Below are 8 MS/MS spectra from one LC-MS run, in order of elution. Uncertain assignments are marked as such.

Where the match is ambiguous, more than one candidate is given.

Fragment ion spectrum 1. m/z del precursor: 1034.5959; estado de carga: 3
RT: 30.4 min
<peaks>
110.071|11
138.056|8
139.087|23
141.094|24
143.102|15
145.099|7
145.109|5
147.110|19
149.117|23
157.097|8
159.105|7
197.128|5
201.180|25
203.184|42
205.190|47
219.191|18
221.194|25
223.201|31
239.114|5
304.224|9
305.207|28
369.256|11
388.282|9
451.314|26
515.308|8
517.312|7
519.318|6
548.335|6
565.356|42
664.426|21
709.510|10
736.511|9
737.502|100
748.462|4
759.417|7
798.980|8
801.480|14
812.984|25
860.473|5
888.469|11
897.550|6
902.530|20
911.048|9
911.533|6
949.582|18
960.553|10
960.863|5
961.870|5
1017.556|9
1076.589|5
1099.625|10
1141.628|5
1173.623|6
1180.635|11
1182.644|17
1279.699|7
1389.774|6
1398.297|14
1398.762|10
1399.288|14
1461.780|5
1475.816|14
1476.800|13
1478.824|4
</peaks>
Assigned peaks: 451.314 (y_1 +K[+304.2054]); 565.356 (y_2 +N); 664.426 (y_3 +V); 801.480 (y_4 +H); 902.530 (y_5 +T); 1017.556 (y_6 +D); 1180.635 (y_7 +Y); 1279.699 (y_8 +V); 1475.816 (y_10 +PV); 737.502 (b_1 +[+304.2054]-K[+304.2054]); 369.256 (b_1(2+)); 949.582 (b_3 +PD); 748.462 (b_5(2+) +NK[+304.2054]); 812.984 (b_6(2+) +E); 911.048 (b_8(2+) +PV); 1099.625 (b_11(2+) +VYD); 548.335 (y_2-NH3); 1173.623 (y_15-NH3(2+)); 1141.628 (b_12-NH3(2+)); 709.510 (a_1); 197.128 (PV internal); 239.114 (TH internal); 888.469 (PDNK[+304.2054]E internal); 110.071 (immonium H)
Candidate peptides:
1. [+304.2054]-K[+304.2054]PDNK[+304.2054]EPVVYDTHVNK[+304.2054] as its M+2 isotope (99%)
Molecular formula: C111[13C]28H227N35[15N]4O39
Bonds covered: 12 of 15
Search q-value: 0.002

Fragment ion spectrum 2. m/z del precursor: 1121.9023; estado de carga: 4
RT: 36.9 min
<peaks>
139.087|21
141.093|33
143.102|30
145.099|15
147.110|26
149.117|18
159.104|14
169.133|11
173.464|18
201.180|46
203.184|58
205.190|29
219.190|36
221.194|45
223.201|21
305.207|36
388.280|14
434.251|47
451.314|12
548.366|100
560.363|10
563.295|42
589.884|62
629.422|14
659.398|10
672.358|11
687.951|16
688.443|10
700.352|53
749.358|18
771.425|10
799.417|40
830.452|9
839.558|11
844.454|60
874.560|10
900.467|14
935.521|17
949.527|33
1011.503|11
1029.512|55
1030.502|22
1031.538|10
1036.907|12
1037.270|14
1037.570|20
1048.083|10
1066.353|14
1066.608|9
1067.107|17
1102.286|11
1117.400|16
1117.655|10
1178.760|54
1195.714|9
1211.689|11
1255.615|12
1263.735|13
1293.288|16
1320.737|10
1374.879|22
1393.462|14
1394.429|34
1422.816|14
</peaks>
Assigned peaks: 451.314 (y_1 +K[+304.2054]); 548.366 (y_2 +P); 1178.760 (y_5 +PTK[+304.2054]); 589.884 (y_5(2+)); 1374.879 (y_7 +PV); 687.951 (y_7(2+)); 1293.288 (y_15(2+)); 434.251 (b_1 +[+304.2054]-E); 563.295 (b_2 +E); 700.352 (b_3 +H); 799.417 (b_4 +V); 900.467 (b_5 +T); 1029.512 (b_6 +E); 1255.615 (b_8 +PE); 844.454 (b_9(2+) +K[+304.2054]); 949.527 (b_11(2+) +PI); 1263.735 (b_14(2+) +PVK[+304.2054]); 1036.907 (b_19(3+)); 1102.286 (b_21(3+) +PV); 1011.503 (b_6-H2O); 672.358 (a_3); 771.425 (a_4); 629.422 (PVK[+304.2054] internal); 659.398 (PEK[+304.2054] internal); 839.558 (PIPVK[+304.2054] internal)
Candidate peptides:
1. [+304.2054]-EEHVTEPEK[+304.2054]PIPVK[+304.2054]PVQEEPVPTK[+304.2054]PK[+304.2054] as its M+2 isotope (85%)
2. [+304.2054]-EEHVTEPEK[+304.2054]PIPVK[+304.2054]PVQ[+0.9840]EEPVPTK[+304.2054]PK[+304.2054] as its M+1 isotope (15%)
Molecular formula: C169[13C]35H337N48[15N]5O57
Bonds covered: 14 of 25
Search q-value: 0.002
Taxon: Sus scrofa

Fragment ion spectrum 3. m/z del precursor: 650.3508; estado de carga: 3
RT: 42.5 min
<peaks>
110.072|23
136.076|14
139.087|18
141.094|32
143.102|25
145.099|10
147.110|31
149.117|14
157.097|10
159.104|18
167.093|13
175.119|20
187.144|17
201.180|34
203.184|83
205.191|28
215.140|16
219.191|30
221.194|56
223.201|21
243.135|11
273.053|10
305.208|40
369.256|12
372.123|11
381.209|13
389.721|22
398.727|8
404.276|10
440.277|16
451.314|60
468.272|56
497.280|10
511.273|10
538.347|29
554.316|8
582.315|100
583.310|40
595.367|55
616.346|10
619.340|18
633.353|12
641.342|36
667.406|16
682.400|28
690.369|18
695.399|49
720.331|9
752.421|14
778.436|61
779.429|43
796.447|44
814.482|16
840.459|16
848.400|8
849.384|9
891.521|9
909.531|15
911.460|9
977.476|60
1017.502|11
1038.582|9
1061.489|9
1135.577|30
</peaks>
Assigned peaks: 451.314 (y_1 +K[+304.2054]); 538.347 (y_2 +S); 595.367 (y_3 +G); 682.400 (y_4 +S); 911.460 (y_6 +NN[+0.9840]); 468.272 (b_1 +[+304.2054]-Y); 582.315 (b_2 +N); 695.399 (b_3 +L); 796.447 (b_4 +T); 909.531 (b_5 +L); 1038.582 (b_6 +E); 778.436 (b_4-H2O); 779.429 (b_4-NH3); 891.521 (b_5-H2O); 1135.577 (b_7-NH3); 440.277 (a_1); 554.316 (a_2); 667.406 (a_3); 187.144 (LT-CO internal); 215.140 (LT internal); 243.135 (LE internal); 136.076 (immonium Y)
Candidate peptides:
1. [+304.2054]-YNLTLENN[+0.9840]SGSK[+304.2054] (99%)
Molecular formula: C70[13C]14H137N21[15N]2O29
Bonds covered: 10 of 11

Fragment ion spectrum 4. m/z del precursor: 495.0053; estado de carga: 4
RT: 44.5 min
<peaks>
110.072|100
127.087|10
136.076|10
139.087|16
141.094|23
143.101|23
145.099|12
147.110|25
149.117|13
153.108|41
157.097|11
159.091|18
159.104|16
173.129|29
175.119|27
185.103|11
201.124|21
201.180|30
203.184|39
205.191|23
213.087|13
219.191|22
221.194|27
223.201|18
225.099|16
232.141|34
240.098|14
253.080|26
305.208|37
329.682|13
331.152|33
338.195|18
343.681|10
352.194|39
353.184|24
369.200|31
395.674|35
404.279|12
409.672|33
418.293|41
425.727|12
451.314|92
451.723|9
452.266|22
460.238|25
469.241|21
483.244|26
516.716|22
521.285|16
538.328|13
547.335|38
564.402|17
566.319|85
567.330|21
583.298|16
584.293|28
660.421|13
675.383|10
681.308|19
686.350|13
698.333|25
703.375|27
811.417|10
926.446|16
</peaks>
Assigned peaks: 175.119 (y_1 +R); 232.141 (y_2 +G); 369.200 (y_3 +H); 185.103 (y_3(2+)); 483.244 (y_4 +N); 584.293 (y_5 +T); 698.333 (y_6 +N); 811.417 (y_7 +L); 926.446 (y_8 +N[+0.9840]); 566.319 (b_2 +[+304.2054]-FN); 703.375 (b_3 +H); 352.194 (b_3(2+)); 425.727 (b_4(2+) +F); 469.241 (b_5(2+) +S); 583.298 (b_7(2+) +LN[+0.9840]); 681.308 (y_6-NH3); 686.350 (b_3-NH3); 343.681 (b_3-NH3(2+)); 460.238 (b_5-H2O(2+)); 538.328 (a_2); 675.383 (a_3); 110.072 (immonium H)
Candidate peptides:
1. [+304.2054]-FNHFSLN[+0.9840]LNTNHGR as its M+1 isotope (90%)
Molecular formula: C80[13C]7H130N27[15N]O25
Bonds covered: 12 of 13

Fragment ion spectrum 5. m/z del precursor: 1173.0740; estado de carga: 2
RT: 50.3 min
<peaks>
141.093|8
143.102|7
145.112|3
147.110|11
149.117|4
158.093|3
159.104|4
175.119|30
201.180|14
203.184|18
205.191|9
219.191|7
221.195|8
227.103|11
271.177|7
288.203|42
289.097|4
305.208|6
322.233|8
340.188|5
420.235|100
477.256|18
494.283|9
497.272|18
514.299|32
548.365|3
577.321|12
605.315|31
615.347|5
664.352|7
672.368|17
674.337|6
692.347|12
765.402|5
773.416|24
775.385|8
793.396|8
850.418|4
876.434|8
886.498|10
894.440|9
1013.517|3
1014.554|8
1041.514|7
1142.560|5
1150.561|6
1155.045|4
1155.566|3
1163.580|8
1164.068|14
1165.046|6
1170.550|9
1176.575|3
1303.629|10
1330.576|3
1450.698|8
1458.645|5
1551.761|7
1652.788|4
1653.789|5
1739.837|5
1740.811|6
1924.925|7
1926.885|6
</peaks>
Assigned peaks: 175.119 (y_1 +R); 288.203 (y_2 +I); 514.299 (y_4 +PE); 615.347 (y_5 +T); 672.368 (y_6 +G); 773.416 (y_7 +T); 886.498 (y_8 +I); 1014.554 (y_9 +Q); 1303.629 (y_11 +EC[+57.0215]); 1450.698 (y_12 +F); 1551.761 (y_13 +T); 1652.788 (y_14 +T); 1739.837 (y_15 +S); 1924.925 (y_17 +GQ); 420.235 (b_1 +[+304.2054]-N[+0.9840]); 477.256 (b_2 +G); 605.315 (b_3 +Q); 692.347 (b_4 +S); 793.396 (b_5 +T); 894.440 (b_6 +T); 1041.514 (b_7 +F); 1170.550 (b_8 +E); 1330.576 (b_9 +C[+57.0215]); 1458.645 (b_10 +Q); 158.093 (y_1-NH3); 271.177 (y_2-NH3); 497.272 (y_4-NH3); 674.337 (b_4-H2O); 775.385 (b_5-H2O); 876.434 (b_6-H2O); 577.321 (a_3); 664.352 (a_4); 765.402 (a_5); 1013.517 (a_7); 1142.560 (a_8); 1163.580 (prec-H2O(2+)); 1164.068 (prec-NH3(2+)); 227.103 (PE internal); 289.097 (C[+57.0215]Q internal); 340.188 (PEI internal); 1653.789 (y_14+i)
Candidate peptides:
1. [+304.2054]-N[+0.9840]GQSTTFEC[+57.0215]QITGTPEIR as its M+1 isotope (90%)
Molecular formula: C91[13C]7H158N27[15N]O36S
Bonds covered: 16 of 17
Taxon: Sus scrofa

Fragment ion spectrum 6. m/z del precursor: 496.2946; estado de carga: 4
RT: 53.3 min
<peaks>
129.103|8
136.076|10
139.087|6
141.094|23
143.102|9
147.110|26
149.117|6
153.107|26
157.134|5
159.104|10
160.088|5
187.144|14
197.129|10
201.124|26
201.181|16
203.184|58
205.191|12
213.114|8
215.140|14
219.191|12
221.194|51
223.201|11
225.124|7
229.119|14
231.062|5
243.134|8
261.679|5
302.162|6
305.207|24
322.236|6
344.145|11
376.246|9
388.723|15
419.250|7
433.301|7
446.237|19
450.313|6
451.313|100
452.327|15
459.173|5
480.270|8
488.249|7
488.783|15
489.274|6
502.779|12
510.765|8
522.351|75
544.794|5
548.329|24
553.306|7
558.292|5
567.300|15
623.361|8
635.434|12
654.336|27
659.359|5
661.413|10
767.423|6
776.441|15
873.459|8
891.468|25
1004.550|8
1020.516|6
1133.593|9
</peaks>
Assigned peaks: 451.313 (y_1 +K[+304.2054]); 522.351 (y_2 +A); 261.679 (y_2(2+)); 635.434 (y_3 +L); 548.329 (b_2 +K[+304.2054]D); 661.413 (b_3 +I); 776.441 (b_4 +D); 388.723 (b_4(2+)); 891.468 (b_5 +D); 446.237 (b_5(2+)); 1004.550 (b_6 +L); 502.779 (b_6(2+)); 1133.593 (b_7 +E); 567.300 (b_7(2+)); 433.301 (y_1-H2O); 873.459 (b_5-H2O); 558.292 (b_7-H2O(2+)); 344.145 (DID internal)
Candidate peptides:
1. K[+304.2054]DIDDLELTLAK[+304.2054] (75%)
2. [+304.2054]-KDIDDLELTLAK[+304.2054] (20%)

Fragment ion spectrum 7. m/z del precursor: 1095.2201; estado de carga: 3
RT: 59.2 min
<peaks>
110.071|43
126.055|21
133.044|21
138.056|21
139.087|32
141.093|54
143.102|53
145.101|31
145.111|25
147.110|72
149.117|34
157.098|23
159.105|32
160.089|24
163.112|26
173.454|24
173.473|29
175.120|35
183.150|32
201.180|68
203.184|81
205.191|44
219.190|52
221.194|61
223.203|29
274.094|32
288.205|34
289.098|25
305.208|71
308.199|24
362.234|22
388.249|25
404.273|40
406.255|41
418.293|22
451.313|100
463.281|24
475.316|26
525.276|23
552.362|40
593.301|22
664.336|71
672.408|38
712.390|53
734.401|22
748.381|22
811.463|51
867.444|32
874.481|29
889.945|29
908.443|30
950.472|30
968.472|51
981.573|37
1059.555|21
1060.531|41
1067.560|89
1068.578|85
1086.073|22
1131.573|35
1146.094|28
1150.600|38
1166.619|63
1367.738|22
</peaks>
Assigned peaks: 451.313 (y_1 +K[+304.2054]); 552.362 (y_2 +T); 712.390 (y_3 +C[+57.0215]); 811.463 (y_4 +V); 981.573 (y_6 +GI); 406.255 (b_1 +[+304.2054]-T); 463.281 (b_2 +G); 867.444 (b_5 +PC[+57.0215]F); 968.472 (b_6 +T); 1067.560 (b_7 +V); 1166.619 (b_8 +V); 950.472 (b_6-H2O); 133.044 (immonium C(cam))
Candidate peptides:
1. [+304.2054]-TGPC[+57.0215]FTVVSNQMC[+57.0215]QGQLSGIVC[+57.0215]TK[+304.2054] as its M+3 isotope (80%)
2. [+304.2054]-TGPC[+57.0215]FTVVSNQMC[+57.0215]QGQ[+0.9840]LSGIVC[+57.0215]TK[+304.2054] as its M+2 isotope (5%)

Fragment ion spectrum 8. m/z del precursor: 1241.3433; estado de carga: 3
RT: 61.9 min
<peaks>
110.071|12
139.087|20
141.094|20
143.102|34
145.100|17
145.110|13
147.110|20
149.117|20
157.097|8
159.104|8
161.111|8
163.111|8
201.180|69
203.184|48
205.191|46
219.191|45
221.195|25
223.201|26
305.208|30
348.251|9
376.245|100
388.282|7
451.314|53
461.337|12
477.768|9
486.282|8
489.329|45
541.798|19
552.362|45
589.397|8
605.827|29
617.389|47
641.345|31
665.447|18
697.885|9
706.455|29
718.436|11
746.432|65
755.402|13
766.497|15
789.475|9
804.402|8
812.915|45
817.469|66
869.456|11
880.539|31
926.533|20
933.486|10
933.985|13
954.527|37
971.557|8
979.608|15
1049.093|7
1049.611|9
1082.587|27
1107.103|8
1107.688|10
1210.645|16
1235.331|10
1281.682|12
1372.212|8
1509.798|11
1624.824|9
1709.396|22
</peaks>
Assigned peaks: 451.314 (y_1 +K[+304.2054]); 552.362 (y_2 +T); 665.447 (y_3 +L); 766.497 (y_4 +T); 880.539 (y_5 +N); 979.608 (y_6 +V); 706.455 (y_7(2+) +K[+304.2054]); 1049.093 (y_13(2+)); 376.245 (b_1 +[+304.2054]-A); 489.329 (b_2 +L); 617.389 (b_3 +Q); 746.432 (b_4 +E); 817.469 (b_5 +A); 954.527 (b_6 +H); 477.768 (b_6(2+)); 1082.587 (b_7 +Q); 541.798 (b_7(2+)); 1210.645 (b_8 +Q); 605.827 (b_8(2+)); 1281.682 (b_9 +A); 641.345 (b_9(2+)); 697.885 (b_10(2+) +L); 1509.798 (b_11 +D); 755.402 (b_11(2+)); 1624.824 (b_12 +D); 812.915 (b_12(2+)); 869.456 (b_13(2+) +L); 933.486 (b_14(2+) +Q); 804.402 (b_12-NH3(2+)); 348.251 (a_1); 461.337 (a_2); 589.397 (a_3); 718.436 (a_4); 789.475 (a_5); 926.533 (a_6); 1235.331 (prec-NH3(3+)); 110.071 (immonium H); 933.985 (b_14(2+)+i)
Candidate peptides:
1. [+304.2054]-ALQEAHQQALDDLQAEEDK[+304.2054]VNTLTK[+304.2054] as its M+1 isotope (85%)
Molecular formula: C139[13C]21H266N43[15N]3O54
Bonds covered: 21 of 24

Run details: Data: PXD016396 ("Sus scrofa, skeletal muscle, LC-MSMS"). The specimen is from Sus scrofa domesticus. Recorded for this sample: run type: fraction series; strain: Duroc x Landrace x Large White crossbred; material: longissimus dorsi skeletal muscle; multiplexed diets: control (1.31% lysine), lysine deficiency (0.83% lysine), lysine rescue, pooled reference; fraction: 10. The protease here was trypsin. Fragmentation: HCD; instrument: Orbitrap Fusion.